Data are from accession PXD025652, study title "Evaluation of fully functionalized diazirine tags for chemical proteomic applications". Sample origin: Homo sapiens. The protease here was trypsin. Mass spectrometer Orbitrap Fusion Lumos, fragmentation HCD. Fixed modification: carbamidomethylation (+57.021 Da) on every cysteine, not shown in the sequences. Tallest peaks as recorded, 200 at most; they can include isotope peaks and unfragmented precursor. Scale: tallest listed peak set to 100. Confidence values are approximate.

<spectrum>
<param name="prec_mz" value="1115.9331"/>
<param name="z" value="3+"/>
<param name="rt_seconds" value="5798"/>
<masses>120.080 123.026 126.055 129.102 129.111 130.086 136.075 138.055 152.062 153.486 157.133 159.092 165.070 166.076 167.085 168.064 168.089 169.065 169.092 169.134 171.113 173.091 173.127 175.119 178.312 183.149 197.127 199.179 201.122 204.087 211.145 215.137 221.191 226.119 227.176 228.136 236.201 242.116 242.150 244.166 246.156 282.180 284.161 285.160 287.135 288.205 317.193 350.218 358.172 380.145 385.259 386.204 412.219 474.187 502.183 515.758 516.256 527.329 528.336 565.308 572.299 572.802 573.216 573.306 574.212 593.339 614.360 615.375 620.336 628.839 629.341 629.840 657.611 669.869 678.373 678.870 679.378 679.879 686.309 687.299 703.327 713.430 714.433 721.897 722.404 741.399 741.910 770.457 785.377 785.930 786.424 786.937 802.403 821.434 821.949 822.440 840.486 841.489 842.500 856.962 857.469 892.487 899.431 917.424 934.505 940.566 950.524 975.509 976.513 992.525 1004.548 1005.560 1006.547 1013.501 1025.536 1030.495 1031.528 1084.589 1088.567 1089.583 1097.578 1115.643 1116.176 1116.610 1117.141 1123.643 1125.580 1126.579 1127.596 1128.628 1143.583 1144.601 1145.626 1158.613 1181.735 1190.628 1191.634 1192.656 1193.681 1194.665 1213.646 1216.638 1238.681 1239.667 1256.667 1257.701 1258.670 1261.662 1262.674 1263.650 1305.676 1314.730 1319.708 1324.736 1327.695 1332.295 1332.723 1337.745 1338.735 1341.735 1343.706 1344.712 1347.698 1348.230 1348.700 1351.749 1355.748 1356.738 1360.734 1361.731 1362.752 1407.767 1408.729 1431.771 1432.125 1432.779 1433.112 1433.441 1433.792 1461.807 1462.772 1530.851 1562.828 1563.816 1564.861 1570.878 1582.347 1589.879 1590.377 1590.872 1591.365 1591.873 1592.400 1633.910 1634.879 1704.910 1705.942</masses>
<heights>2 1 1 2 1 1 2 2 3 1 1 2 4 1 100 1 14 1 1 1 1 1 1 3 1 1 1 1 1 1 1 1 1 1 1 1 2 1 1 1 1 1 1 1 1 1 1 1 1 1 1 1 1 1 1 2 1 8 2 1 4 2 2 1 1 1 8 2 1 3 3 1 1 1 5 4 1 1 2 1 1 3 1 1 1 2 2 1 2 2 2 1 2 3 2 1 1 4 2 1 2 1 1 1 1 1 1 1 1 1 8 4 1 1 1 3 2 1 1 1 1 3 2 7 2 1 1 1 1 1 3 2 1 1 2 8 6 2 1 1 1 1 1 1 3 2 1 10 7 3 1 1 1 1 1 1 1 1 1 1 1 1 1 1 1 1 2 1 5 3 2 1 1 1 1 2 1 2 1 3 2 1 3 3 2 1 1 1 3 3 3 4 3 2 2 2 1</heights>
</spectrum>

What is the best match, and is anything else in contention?
  QM(ox)GWALVDLLLVSGAAAATTVAWYQVSPLAAR (0.90)

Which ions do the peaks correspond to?
175.12 is y1 +R, 246.16 is y2 +A, 317.19 is y3 +A, 527.33 is y5 +PL, 614.36 is y6 +S, 713.43 is y7 +V, 841.49 is y8 +Q, 1004.55 is y9 +Y, 1190.63 is y10 +W, 1261.66 is y11 +A, 1360.73 is y12 +V, 1562.83 is y14 +TT, 1704.91 is y16 +AA, 703.33 is b6, 917.42 is b8 +VD, 1030.50 is b9 +L, 1143.58 is b10 +L, 1256.67 is b11 +L, 1355.75 is b12 +V, 1343.71 is y12-NH3, 573.22 is b5-NH3, 1125.58 is b10-H2O, 282.18 is internal PLA, 284.16 is internal VSP, 287.14 is internal SGAA, 412.22 is internal QVSP, 136.08 is imm(Y), 159.09 is imm(W), 528.34 is y5 iso1, 714.43 is y7 iso1, 842.50 is y8 iso1, 1005.56 is y9 iso1, 1126.58 is b10-H2O iso1, 1191.63 is y10 iso1, 1262.67 is y11 iso1, 1344.71 is y12-NH3 iso1, 1361.73 is y12 iso1

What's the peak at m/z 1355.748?
The m/z 1355.748 peak is b12, meaning the first 12 residues (QMGWALVDLLLV), charge 1+.

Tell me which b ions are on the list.
b6, b8, b9, b10, b11 and b12.

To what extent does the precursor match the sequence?
The error is +5.5 ppm relative to the theoretical m/z of 1115.9270.

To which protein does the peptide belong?
Translocator protein (TSPO, P30536), residues 104 to 135.